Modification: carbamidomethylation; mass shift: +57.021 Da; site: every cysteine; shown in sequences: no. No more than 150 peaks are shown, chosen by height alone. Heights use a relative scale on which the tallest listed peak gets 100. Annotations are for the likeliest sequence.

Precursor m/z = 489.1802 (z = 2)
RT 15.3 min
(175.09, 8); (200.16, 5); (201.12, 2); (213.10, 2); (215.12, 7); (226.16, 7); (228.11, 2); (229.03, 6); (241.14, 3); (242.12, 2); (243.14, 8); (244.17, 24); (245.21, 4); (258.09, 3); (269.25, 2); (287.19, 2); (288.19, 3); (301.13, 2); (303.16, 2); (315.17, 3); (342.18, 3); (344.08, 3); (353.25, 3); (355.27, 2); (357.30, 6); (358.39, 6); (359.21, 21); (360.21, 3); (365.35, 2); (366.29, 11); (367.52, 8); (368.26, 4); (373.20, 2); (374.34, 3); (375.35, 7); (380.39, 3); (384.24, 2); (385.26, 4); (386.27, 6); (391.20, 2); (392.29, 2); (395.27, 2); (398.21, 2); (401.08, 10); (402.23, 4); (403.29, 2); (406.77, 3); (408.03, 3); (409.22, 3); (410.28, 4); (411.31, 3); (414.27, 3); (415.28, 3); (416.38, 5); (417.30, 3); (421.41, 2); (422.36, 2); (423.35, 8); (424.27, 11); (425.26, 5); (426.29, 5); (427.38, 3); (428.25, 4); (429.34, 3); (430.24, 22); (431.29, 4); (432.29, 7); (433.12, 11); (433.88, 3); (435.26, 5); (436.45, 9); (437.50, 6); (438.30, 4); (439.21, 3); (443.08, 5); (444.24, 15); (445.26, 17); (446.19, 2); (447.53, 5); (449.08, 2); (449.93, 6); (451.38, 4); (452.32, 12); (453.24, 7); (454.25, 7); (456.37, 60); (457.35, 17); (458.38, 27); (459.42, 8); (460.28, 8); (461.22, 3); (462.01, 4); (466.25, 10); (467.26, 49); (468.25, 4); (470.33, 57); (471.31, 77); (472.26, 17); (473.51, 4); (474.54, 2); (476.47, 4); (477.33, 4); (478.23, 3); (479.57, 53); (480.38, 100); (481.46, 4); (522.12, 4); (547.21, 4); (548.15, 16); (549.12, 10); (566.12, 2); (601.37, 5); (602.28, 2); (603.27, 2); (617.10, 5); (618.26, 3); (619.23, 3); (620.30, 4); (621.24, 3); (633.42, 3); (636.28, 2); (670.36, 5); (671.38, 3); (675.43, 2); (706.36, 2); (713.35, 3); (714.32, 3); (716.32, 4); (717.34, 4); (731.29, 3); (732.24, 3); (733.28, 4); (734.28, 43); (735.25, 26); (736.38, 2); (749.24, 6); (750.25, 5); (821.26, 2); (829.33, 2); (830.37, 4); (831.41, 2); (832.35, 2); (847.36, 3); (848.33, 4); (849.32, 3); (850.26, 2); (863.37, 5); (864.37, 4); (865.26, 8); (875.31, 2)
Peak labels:
y2: 244.17
y3: 359.21
y4: 430.24
y6: 749.24
y7++: 433.12
b4: 548.15
b6: 734.28
y6-H2O: 731.29
y6-H2O++: 366.29
p-H2O++: 480.38
y3 iso1: 360.21
y4 iso1: 431.29
b6 iso1: 735.25
Proposed peptide: IDEHADPK with an iron(III) ion in place of three protons (+52.911 Da); the site is not settled
Match probability: 90%
Protein match: PspA protein (pspA, P9WHP5)
Species: Mycobacterium tuberculosis
Measured neutral mass: 976.346 Da

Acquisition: Organism: Mycobacterium tuberculosis variant bovis BCG. Experimental condition: strain: BCG; material: membrane vesicles; extract: SDS-PAGE in-gel tryptic digest. Proteolysis: trypsin. Instrument | LTQ Orbitrap Velos Pro. Fragments were measured at unit resolution, so match them within 0.5 m/z.